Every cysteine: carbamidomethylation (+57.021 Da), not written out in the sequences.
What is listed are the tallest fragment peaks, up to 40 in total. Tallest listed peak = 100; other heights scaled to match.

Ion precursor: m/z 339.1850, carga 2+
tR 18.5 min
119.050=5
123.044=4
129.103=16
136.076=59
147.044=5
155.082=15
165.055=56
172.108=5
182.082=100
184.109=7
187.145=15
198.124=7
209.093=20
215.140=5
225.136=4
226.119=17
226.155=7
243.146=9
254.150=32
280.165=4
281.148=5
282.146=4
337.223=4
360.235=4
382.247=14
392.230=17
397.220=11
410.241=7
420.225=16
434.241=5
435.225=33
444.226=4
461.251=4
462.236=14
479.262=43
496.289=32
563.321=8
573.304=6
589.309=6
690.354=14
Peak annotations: {"182.082": "y(1) +Y", "281.148": "y(2) +V", "435.225": "y(4) +PG", "563.321": "y(5) +K", "243.146": "b(2) +NK", "397.220": "b(4) +PG", "496.289": "b(5) +V", "225.136": "b(2)-18", "226.119": "b(2)-17", "479.262": "b(5)-17", "155.082": "int. PG", "226.155": "int. KP", "254.150": "int. PGV", "382.247": "int. KPGV", "136.076": "imm(Y)"}
Rank 1: NKPGVY (prob. 85%)
Formula: C31H48N8O9; Calculated mass: 676.3544 Da; Precursor neutral mass: 676.355 Da; Order taken from the database: P3-G4

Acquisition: Sample source (organism): Homo sapiens. The data were collected using HCD fragmentation.